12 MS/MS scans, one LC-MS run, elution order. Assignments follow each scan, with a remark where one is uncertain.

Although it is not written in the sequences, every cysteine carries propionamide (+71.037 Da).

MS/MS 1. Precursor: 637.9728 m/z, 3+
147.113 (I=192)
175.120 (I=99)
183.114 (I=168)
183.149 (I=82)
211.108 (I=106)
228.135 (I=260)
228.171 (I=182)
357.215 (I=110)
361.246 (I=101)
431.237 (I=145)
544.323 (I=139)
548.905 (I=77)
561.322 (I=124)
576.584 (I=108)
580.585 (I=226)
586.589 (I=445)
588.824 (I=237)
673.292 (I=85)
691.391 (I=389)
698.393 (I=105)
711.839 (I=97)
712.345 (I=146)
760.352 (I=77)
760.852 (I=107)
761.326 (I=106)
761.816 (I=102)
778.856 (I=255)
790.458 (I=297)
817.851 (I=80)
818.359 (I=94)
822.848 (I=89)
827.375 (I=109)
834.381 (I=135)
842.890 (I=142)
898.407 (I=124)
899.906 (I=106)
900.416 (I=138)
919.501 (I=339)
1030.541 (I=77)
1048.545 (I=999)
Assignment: LNFS(fo)HGTHEYHAETIK
ID confidence: 0.35
Also possible: something else (0.65)
Matched peaks:
147.113 (I=192) = y1+
175.120 (I=99) = none
183.114 (I=168) = none
183.149 (I=82) = none
211.108 (I=106) = b2-NH3+
228.135 (I=260) = b2+
228.171 (I=182) = none
357.215 (I=110) = none
361.246 (I=101) = y3+
431.237 (I=145) = none
544.323 (I=139) = none
548.905 (I=77) = none
561.322 (I=124) = y5+
576.584 (I=108) = none
580.585 (I=226) = none
586.589 (I=445) = none
588.824 (I=237) = none
673.292 (I=85) = none
691.391 (I=389) = none
698.393 (I=105) = y6+
711.839 (I=97) = y12++
712.345 (I=146) = y12++ isotope
760.352 (I=77) = y13-H2O++
760.852 (I=107) = y13-NH3++
761.326 (I=106) = none
761.816 (I=102) = none
778.856 (I=255) = none
790.458 (I=297) = none
817.851 (I=80) = b14-H2O++
818.359 (I=94) = b14-NH3++
822.848 (I=89) = none
827.375 (I=109) = none
834.381 (I=135) = y14-NH3++
842.890 (I=142) = y14++
898.407 (I=124) = none
899.906 (I=106) = y15++
900.416 (I=138) = none
919.501 (I=339) = none
1030.541 (I=77) = none
1048.545 (I=999) = none

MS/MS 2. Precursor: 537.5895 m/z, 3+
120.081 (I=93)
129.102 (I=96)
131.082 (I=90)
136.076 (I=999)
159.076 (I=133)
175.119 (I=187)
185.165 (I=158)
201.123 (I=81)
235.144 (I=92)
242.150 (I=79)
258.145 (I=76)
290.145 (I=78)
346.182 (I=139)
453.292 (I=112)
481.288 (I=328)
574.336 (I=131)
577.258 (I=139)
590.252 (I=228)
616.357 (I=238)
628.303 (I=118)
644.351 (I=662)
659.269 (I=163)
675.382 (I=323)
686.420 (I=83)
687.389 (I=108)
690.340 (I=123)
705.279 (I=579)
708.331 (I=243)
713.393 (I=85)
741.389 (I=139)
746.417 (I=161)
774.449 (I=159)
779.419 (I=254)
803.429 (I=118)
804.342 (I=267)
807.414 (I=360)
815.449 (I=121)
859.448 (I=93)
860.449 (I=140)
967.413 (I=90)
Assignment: RGPGLYYVDS(fo)EGNR
ID confidence: 0.90
Modified residues: formylation on S10 | Mass error: -1.1 ppm | Matched intensity: 56% | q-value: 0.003
Matched peaks:
120.081 (I=93) = none
129.102 (I=96) = none
131.082 (I=90) = none
136.076 (I=999) = immonium Y
159.076 (I=133) = none
175.119 (I=187) = y1+
185.165 (I=158) = none
201.123 (I=81) = none
235.144 (I=92) = none
242.150 (I=79) = none
258.145 (I=76) = none
290.145 (I=78) = none
346.182 (I=139) = y3+
453.292 (I=112) = a5+
481.288 (I=328) = b5+
574.336 (I=131) = none
577.258 (I=139) = none
590.252 (I=228) = y5+
616.357 (I=238) = a6+
628.303 (I=118) = none
644.351 (I=662) = b6+
659.269 (I=163) = none
675.382 (I=323) = none
686.420 (I=83) = none
687.389 (I=108) = none
690.340 (I=123) = none
705.279 (I=579) = y6+
708.331 (I=243) = none
713.393 (I=85) = none
741.389 (I=139) = none
746.417 (I=161) = none
774.449 (I=159) = none
779.419 (I=254) = a7+
803.429 (I=118) = none
804.342 (I=267) = y7+
807.414 (I=360) = b7+
815.449 (I=121) = none
859.448 (I=93) = none
860.449 (I=140) = none
967.413 (I=90) = y8+

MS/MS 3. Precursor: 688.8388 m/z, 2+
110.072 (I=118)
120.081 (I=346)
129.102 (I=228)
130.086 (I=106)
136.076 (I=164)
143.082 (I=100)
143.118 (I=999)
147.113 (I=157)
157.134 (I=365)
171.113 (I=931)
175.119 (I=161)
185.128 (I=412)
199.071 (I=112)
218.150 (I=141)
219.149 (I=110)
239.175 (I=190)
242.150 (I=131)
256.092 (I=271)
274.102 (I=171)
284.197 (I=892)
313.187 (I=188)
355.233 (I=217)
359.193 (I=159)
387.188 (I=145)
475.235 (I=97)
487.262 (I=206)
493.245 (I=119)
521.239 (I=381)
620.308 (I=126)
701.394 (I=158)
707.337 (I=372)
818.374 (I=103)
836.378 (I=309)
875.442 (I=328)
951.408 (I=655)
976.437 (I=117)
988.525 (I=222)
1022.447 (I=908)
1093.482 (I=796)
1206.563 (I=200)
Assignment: GILAADESVGS(fo)MAK
ID confidence: 0.85
Also possible: something else (0.15)
Modified residues: formylation on S11 | Mass error: -1.7 ppm | Matched intensity: 70% | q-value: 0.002
Matched peaks:
110.072 (I=118) = none
120.081 (I=346) = none
129.102 (I=228) = y1-H2O+
130.086 (I=106) = y1-NH3+
136.076 (I=164) = none
143.082 (I=100) = internal-AA
143.118 (I=999) = a2+
147.113 (I=157) = y1+
157.134 (I=365) = internal-LA-CO
171.113 (I=931) = b2+
175.119 (I=161) = none
185.128 (I=412) = internal-LA
199.071 (I=112) = none
218.150 (I=141) = y2+
219.149 (I=110) = none
239.175 (I=190) = none
242.150 (I=131) = none
256.092 (I=271) = none
274.102 (I=171) = none
284.197 (I=892) = b3+
313.187 (I=188) = none
355.233 (I=217) = b4+
359.193 (I=159) = none
387.188 (I=145) = none
475.235 (I=97) = none
487.262 (I=206) = none
493.245 (I=119) = none
521.239 (I=381) = y5+
620.308 (I=126) = y6+
701.394 (I=158) = none
707.337 (I=372) = y7+
818.374 (I=103) = y8-H2O+
836.378 (I=309) = y8+
875.442 (I=328) = none
951.408 (I=655) = y9+
976.437 (I=117) = none
988.525 (I=222) = none
1022.447 (I=908) = y10+
1093.482 (I=796) = y11+
1206.563 (I=200) = y12+

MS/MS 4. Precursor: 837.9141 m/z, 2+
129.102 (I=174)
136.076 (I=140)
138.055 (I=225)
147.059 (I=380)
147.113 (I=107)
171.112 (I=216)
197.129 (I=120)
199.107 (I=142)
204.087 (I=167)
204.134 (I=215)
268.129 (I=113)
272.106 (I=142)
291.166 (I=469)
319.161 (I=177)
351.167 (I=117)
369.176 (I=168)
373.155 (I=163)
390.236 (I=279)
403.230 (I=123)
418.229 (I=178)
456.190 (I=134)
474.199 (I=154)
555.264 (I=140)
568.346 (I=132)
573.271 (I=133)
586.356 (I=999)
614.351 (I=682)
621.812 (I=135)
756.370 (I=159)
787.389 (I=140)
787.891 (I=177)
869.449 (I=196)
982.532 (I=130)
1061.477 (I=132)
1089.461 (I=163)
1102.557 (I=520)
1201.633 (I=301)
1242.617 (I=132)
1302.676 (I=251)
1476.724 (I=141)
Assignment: TPCTVS(fo)CNIPVVSGK
ID confidence: 0.50
Also possible: TPCTVSCNIPVVS(fo)GK (0.35); something else (0.15)
Localization is not certain.
Matched peaks (top candidate):
129.102 (I=174) = y1-H2O+
136.076 (I=140) = none
138.055 (I=225) = none
147.059 (I=380) = none
147.113 (I=107) = y1+
171.112 (I=216) = a2+
197.129 (I=120) = internal-PV
199.107 (I=142) = b2+
204.087 (I=167) = none
204.134 (I=215) = y2+
268.129 (I=113) = none
272.106 (I=142) = internal-PC
291.166 (I=469) = y3+
319.161 (I=177) = none
351.167 (I=117) = none
369.176 (I=168) = none
373.155 (I=163) = b3+
390.236 (I=279) = y4+
403.230 (I=123) = none
418.229 (I=178) = none
456.190 (I=134) = b4-H2O+
474.199 (I=154) = b4+
555.264 (I=140) = b5-H2O+
568.346 (I=132) = y6-H2O+
573.271 (I=133) = b5+
586.356 (I=999) = y6+
614.351 (I=682) = none
621.812 (I=135) = none
756.370 (I=159) = none
787.389 (I=140) = y14++
787.891 (I=177) = y14++ isotope
869.449 (I=196) = none
982.532 (I=130) = none
1061.477 (I=132) = a9+
1089.461 (I=163) = b9+
1102.557 (I=520) = y10+
1201.633 (I=301) = y11+
1242.617 (I=132) = none
1302.676 (I=251) = y12+
1476.724 (I=141) = y13+

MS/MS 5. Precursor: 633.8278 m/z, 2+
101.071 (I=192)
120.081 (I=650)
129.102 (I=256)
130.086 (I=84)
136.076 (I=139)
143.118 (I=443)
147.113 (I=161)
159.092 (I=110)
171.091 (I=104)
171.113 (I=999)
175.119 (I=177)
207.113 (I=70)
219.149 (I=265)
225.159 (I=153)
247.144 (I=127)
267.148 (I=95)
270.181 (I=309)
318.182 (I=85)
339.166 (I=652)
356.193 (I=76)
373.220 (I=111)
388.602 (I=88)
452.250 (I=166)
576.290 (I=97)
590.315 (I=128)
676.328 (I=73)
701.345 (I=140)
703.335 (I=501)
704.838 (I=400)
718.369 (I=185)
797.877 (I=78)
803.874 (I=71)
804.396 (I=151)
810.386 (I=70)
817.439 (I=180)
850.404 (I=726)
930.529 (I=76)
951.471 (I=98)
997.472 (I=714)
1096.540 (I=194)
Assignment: VAVFFS(fo)NTPTR
ID confidence: 0.60
Also possible: VAVFFSNT(fo)PTR (0.25)
Localization is not certain.
Matched peaks (top candidate):
101.071 (I=192) = none
120.081 (I=650) = immonium F
129.102 (I=256) = none
130.086 (I=84) = none
136.076 (I=139) = none
143.118 (I=443) = a2+
147.113 (I=161) = none
159.092 (I=110) = none
171.091 (I=104) = none
171.113 (I=999) = b2+
175.119 (I=177) = y1+
207.113 (I=70) = none
219.149 (I=265) = internal-VF-CO
225.159 (I=153) = none
247.144 (I=127) = internal-VF
267.148 (I=95) = none
270.181 (I=309) = b3+
318.182 (I=85) = internal-AVF
339.166 (I=652) = none
356.193 (I=76) = y3-NH3+
373.220 (I=111) = y3+
388.602 (I=88) = none
452.250 (I=166) = none
576.290 (I=97) = none
590.315 (I=128) = none
676.328 (I=73) = none
701.345 (I=140) = none
703.335 (I=501) = y6+
704.838 (I=400) = none
718.369 (I=185) = none
797.877 (I=78) = none
803.874 (I=71) = none
804.396 (I=151) = none
810.386 (I=70) = none
817.439 (I=180) = none
850.404 (I=726) = y7+
930.529 (I=76) = none
951.471 (I=98) = none
997.472 (I=714) = y8+
1096.540 (I=194) = y9+

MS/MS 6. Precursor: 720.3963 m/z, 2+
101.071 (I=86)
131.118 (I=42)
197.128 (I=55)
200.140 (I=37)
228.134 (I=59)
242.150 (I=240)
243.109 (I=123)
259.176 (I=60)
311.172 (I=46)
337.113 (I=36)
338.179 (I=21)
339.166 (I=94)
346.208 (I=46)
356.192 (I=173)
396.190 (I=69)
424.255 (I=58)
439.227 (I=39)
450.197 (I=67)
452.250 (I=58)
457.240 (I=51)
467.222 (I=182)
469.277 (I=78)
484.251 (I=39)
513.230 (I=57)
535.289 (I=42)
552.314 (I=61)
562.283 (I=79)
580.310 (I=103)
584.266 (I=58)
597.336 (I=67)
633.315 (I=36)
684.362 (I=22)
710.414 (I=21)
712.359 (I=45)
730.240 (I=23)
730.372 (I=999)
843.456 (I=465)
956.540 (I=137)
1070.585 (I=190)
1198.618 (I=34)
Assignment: GALQNIIPAST(fo)GAAK
ID confidence: 0.45
Also possible: GALQNIIPAS(fo)TGAAK (0.45)
Localization is not certain.
Matched peaks (top candidate):
101.071 (I=86) = a2+
131.118 (I=42) = none
197.128 (I=55) = none
200.140 (I=37) = y2-H2O+
228.134 (I=59) = internal-NI
242.150 (I=240) = b3+
243.109 (I=123) = internal-QN
259.176 (I=60) = none
311.172 (I=46) = none
337.113 (I=36) = none
338.179 (I=21) = none
339.166 (I=94) = none
346.208 (I=46) = y4+
356.192 (I=173) = internal-LQN
396.190 (I=69) = none
424.255 (I=58) = none
439.227 (I=39) = none
450.197 (I=67) = none
452.250 (I=58) = none
457.240 (I=51) = y5-H2O+
467.222 (I=182) = b5-NH3+
469.277 (I=78) = internal-LQNI
484.251 (I=39) = b5+
513.230 (I=57) = internal-PAST(fo)GA
535.289 (I=42) = none
552.314 (I=61) = none
562.283 (I=79) = y6+
580.310 (I=103) = b6-NH3+
584.266 (I=58) = none
597.336 (I=67) = b6+
633.315 (I=36) = y7+
684.362 (I=22) = none
710.414 (I=21) = b7+
712.359 (I=45) = y8-H2O+
730.240 (I=23) = none
730.372 (I=999) = y8+
843.456 (I=465) = y9+
956.540 (I=137) = y10+
1070.585 (I=190) = y11+
1198.618 (I=34) = none

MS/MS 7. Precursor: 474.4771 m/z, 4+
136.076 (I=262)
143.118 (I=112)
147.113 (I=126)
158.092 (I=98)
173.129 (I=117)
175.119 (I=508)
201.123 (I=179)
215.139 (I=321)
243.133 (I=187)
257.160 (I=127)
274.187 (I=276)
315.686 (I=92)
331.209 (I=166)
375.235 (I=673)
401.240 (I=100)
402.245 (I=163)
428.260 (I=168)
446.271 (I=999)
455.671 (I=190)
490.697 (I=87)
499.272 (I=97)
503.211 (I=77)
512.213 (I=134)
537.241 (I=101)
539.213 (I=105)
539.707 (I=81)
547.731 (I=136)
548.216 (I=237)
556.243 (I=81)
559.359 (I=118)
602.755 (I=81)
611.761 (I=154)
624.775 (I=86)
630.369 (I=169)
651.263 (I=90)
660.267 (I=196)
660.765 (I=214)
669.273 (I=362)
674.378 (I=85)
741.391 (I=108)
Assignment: LEVERDNLAQDLATVR, carrying an iron(III) ion in place of three protons (+52.911 Da) at an undetermined site
ID confidence: 0.40
Also possible: something else (0.60)
Matched peaks:
136.076 (I=262) = none
143.118 (I=112) = none
147.113 (I=126) = none
158.092 (I=98) = y1-NH3+
173.129 (I=117) = internal-TV-CO
175.119 (I=508) = y1+
201.123 (I=179) = internal-TV
215.139 (I=321) = a2+
243.133 (I=187) = b2+
257.160 (I=127) = y2-NH3+
274.187 (I=276) = y2+
315.686 (I=92) = none
331.209 (I=166) = none
375.235 (I=673) = y3+
401.240 (I=100) = none
402.245 (I=163) = none
428.260 (I=168) = y4-H2O+
446.271 (I=999) = y4+
455.671 (I=190) = none
490.697 (I=87) = none
499.272 (I=97) = none
503.211 (I=77) = none
512.213 (I=134) = none
537.241 (I=101) = none
539.213 (I=105) = none
539.707 (I=81) = none
547.731 (I=136) = none
548.216 (I=237) = none
556.243 (I=81) = none
559.359 (I=118) = y5+
602.755 (I=81) = none
611.761 (I=154) = none
624.775 (I=86) = none
630.369 (I=169) = none
651.263 (I=90) = none
660.267 (I=196) = none
660.765 (I=214) = none
669.273 (I=362) = none
674.378 (I=85) = y6+
741.391 (I=108) = none

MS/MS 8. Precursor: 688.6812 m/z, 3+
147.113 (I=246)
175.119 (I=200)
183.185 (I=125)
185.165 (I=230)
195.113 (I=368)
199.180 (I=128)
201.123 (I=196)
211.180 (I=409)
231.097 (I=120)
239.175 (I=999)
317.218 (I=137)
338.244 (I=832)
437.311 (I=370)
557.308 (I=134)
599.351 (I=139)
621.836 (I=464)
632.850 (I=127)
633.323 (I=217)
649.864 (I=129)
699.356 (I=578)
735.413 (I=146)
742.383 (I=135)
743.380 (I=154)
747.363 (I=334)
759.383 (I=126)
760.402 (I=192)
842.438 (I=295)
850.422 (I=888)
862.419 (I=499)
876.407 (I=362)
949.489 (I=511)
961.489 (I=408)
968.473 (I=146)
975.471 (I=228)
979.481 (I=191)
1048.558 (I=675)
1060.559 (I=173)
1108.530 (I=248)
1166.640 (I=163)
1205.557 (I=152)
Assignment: QKGADFLVTEVENGGS(fo)LGSK
ID confidence: 0.20
Also possible: QKGADFLVTEVENGGSLGS(fo)K (0.15); something else (0.65)
Localization is not certain.
Matched peaks (top candidate):
147.113 (I=246) = y1+
175.119 (I=200) = none
183.185 (I=125) = none
185.165 (I=230) = none
195.113 (I=368) = none
199.180 (I=128) = none
201.123 (I=196) = none
211.180 (I=409) = none
231.097 (I=120) = none
239.175 (I=999) = none
317.218 (I=137) = none
338.244 (I=832) = none
437.311 (I=370) = none
557.308 (I=134) = none
599.351 (I=139) = none
621.836 (I=464) = none
632.850 (I=127) = none
633.323 (I=217) = y7+
649.864 (I=129) = none
699.356 (I=578) = none
735.413 (I=146) = none
742.383 (I=135) = b7-H2O+
743.380 (I=154) = b7-NH3+
747.363 (I=334) = y8+
759.383 (I=126) = none
760.402 (I=192) = b7+
842.438 (I=295) = b8-NH3+
850.422 (I=888) = none
862.419 (I=499) = none
876.407 (I=362) = y9+
949.489 (I=511) = none
961.489 (I=408) = none
968.473 (I=146) = y19++
975.471 (I=228) = y10+
979.481 (I=191) = none
1048.558 (I=675) = none
1060.559 (I=173) = none
1108.530 (I=248) = none
1166.640 (I=163) = none
1205.557 (I=152) = y12+

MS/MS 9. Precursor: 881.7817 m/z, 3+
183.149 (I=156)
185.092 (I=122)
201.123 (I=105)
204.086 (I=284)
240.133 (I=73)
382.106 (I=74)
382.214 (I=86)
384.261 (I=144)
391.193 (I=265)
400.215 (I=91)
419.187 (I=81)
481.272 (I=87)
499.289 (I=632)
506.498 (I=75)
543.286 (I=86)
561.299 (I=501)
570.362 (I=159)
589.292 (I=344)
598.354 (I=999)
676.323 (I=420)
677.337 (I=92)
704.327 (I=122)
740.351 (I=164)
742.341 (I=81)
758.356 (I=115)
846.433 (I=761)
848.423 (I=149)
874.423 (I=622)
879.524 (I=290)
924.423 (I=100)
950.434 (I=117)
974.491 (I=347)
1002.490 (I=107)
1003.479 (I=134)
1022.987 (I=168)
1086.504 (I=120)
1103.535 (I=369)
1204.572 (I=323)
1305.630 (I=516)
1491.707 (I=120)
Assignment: VDKGVVPLAGTDGETTT(fo)QGLDGLSER
ID confidence: 0.85
Also possible: something else (0.15)
Modified residues: formylation on T17 | Mass error: +7.5 ppm | Matched intensity: 67% | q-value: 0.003
Matched peaks:
183.149 (I=156) = none
185.092 (I=122) = none
201.123 (I=105) = internal-LS
204.086 (I=284) = none
240.133 (I=73) = none
382.106 (I=74) = none
382.214 (I=86) = b4-H2O+
384.261 (I=144) = internal-KGVV
391.193 (I=265) = y3+
400.215 (I=91) = b4+
419.187 (I=81) = none
481.272 (I=87) = b5-H2O+
499.289 (I=632) = b5+
506.498 (I=75) = none
543.286 (I=86) = y5-H2O+
561.299 (I=501) = y5+
570.362 (I=159) = a6+
589.292 (I=344) = none
598.354 (I=999) = b6+
676.323 (I=420) = y6+
677.337 (I=92) = none
704.327 (I=122) = none
740.351 (I=164) = none
742.341 (I=81) = none
758.356 (I=115) = none
846.433 (I=761) = y8+
848.423 (I=149) = none
874.423 (I=622) = none
879.524 (I=290) = b9+
924.423 (I=100) = none
950.434 (I=117) = none
974.491 (I=347) = y9+
1002.490 (I=107) = none
1003.479 (I=134) = none
1022.987 (I=168) = none
1086.504 (I=120) = y10-NH3+
1103.535 (I=369) = y10+
1204.572 (I=323) = y11+
1305.630 (I=516) = y12+
1491.707 (I=120) = y14+

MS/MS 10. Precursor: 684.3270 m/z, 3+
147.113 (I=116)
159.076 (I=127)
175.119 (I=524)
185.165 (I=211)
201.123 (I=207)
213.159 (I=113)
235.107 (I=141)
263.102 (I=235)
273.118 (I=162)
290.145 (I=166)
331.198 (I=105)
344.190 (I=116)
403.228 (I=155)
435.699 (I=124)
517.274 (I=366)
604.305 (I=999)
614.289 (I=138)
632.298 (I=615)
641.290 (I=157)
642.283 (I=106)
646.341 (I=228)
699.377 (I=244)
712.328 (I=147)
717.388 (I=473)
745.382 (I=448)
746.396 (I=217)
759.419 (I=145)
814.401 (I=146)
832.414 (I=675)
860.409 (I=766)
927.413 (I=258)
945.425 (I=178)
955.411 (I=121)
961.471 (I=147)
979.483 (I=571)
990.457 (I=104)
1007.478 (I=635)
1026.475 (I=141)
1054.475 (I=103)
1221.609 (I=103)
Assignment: GTGGVDTAATGGVFDIS(fo)NLDR
ID confidence: 0.80
Also possible: GTGGVDTAAT(fo)GGVFDISNLDR (0.05); something else (0.15)
Localization is not certain.
Matched peaks (top candidate):
147.113 (I=116) = none
159.076 (I=127) = b2+
175.119 (I=524) = y1+
185.165 (I=211) = none
201.123 (I=207) = none
213.159 (I=113) = none
235.107 (I=141) = internal-FD-CO
263.102 (I=235) = internal-FD
273.118 (I=162) = b4+
290.145 (I=166) = y2+
331.198 (I=105) = none
344.190 (I=116) = none
403.228 (I=155) = y3+
435.699 (I=124) = none
517.274 (I=366) = y4+
604.305 (I=999) = none
614.289 (I=138) = y5-H2O+
632.298 (I=615) = y5+
641.290 (I=157) = b8-H2O+
642.283 (I=106) = none
646.341 (I=228) = none
699.377 (I=244) = none
712.328 (I=147) = b9-H2O+
717.388 (I=473) = none
745.382 (I=448) = y6+
746.396 (I=217) = none
759.419 (I=145) = none
814.401 (I=146) = none
832.414 (I=675) = none
860.409 (I=766) = y7+
927.413 (I=258) = b12-H2O+
945.425 (I=178) = b12+
955.411 (I=121) = none
961.471 (I=147) = none
979.483 (I=571) = none
990.457 (I=104) = y8-NH3+
1007.478 (I=635) = y8+
1026.475 (I=141) = b13-H2O+
1054.475 (I=103) = none
1221.609 (I=103) = none

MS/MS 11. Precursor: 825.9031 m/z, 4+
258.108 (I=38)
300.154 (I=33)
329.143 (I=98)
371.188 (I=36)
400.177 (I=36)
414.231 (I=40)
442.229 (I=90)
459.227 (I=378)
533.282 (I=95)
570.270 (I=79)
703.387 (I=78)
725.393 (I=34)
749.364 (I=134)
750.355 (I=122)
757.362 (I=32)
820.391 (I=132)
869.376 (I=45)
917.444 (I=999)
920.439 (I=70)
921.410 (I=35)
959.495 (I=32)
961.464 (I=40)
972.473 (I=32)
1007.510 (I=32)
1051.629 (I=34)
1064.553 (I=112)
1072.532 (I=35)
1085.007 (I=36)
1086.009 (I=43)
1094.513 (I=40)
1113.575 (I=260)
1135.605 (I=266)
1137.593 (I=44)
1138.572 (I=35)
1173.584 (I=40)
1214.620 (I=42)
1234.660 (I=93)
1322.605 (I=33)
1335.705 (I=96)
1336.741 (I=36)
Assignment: AAADLMAYCEAHAKEDPLLTPVPASENPFR as its M+2 isotope
ID confidence: 0.90
Modified residues: only the fixed ones | Matched intensity: 60% | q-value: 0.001
Matched peaks:
258.108 (I=38) = internal-AAD
300.154 (I=33) = internal-ADL
329.143 (I=98) = b4+
371.188 (I=36) = none
400.177 (I=36) = none
414.231 (I=40) = a5+
442.229 (I=90) = b5+
459.227 (I=378) = y8++
533.282 (I=95) = y4+
570.270 (I=79) = none
703.387 (I=78) = none
725.393 (I=34) = none
749.364 (I=134) = y6+
750.355 (I=122) = none
757.362 (I=32) = none
820.391 (I=132) = y7+
869.376 (I=45) = none
917.444 (I=999) = y8+
920.439 (I=70) = none
921.410 (I=35) = b17-NH3++
959.495 (I=32) = none
961.464 (I=40) = none
972.473 (I=32) = none
1007.510 (I=32) = none
1051.629 (I=34) = none
1064.553 (I=112) = none
1072.532 (I=35) = none
1085.007 (I=36) = b20-NH3++
1086.009 (I=43) = none
1094.513 (I=40) = none
1113.575 (I=260) = y10+
1135.605 (I=266) = none
1137.593 (I=44) = none
1138.572 (I=35) = none
1173.584 (I=40) = none
1214.620 (I=42) = y11+
1234.660 (I=93) = none
1322.605 (I=33) = none
1335.705 (I=96) = none
1336.741 (I=36) = none

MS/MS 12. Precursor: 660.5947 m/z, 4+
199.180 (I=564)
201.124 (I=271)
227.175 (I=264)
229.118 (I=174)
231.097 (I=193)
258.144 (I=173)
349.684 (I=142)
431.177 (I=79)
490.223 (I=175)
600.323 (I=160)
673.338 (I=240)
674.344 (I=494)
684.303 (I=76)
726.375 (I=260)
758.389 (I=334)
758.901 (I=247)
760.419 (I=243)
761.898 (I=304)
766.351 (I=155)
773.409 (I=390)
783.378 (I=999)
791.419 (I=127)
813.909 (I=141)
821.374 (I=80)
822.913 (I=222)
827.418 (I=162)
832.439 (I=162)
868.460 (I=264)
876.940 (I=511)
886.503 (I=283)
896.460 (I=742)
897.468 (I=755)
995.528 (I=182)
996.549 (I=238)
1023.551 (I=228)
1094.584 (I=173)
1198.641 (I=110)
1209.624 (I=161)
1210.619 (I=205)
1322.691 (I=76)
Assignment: VIHDNFGIVEGLM(ox)TTVHAIT(fo)ATQK
ID confidence: 0.20
Also possible: VIHDNFGIVEGLM(ox)TTVHAITAT(fo)QK (0.20); something else (0.60)
Localization is not certain.
Matched peaks (top candidate):
199.180 (I=564) = none
201.124 (I=271) = internal-TV
227.175 (I=264) = none
229.118 (I=174) = internal-VE
231.097 (I=193) = none
258.144 (I=173) = y2-NH3+
349.684 (I=142) = none
431.177 (I=79) = none
490.223 (I=175) = none
600.323 (I=160) = none
673.338 (I=240) = y12++
674.344 (I=494) = none
684.303 (I=76) = none
726.375 (I=260) = none
758.389 (I=334) = y14++
758.901 (I=247) = none
760.419 (I=243) = y7+
761.898 (I=304) = none
766.351 (I=155) = b7-NH3+
773.409 (I=390) = none
783.378 (I=999) = b7+
791.419 (I=127) = none
813.909 (I=141) = none
821.374 (I=80) = none
822.913 (I=222) = y15++
827.418 (I=162) = none
832.439 (I=162) = none
868.460 (I=264) = a8+
876.940 (I=511) = none
886.503 (I=283) = none
896.460 (I=742) = b8+
897.468 (I=755) = y8+
995.528 (I=182) = b9+
996.549 (I=238) = y9+
1023.551 (I=228) = none
1094.584 (I=173) = none
1198.641 (I=110) = y11+
1209.624 (I=161) = none
1210.619 (I=205) = none
1322.691 (I=76) = none

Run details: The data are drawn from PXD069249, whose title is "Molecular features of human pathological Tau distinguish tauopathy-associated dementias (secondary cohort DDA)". The sample under study is from Homo sapiens. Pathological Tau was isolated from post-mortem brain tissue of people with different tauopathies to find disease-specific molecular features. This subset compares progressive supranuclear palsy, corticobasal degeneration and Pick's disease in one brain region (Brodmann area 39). The peptides come from proteins digested with trypsin. Setup: Q Exactive HF, HCD.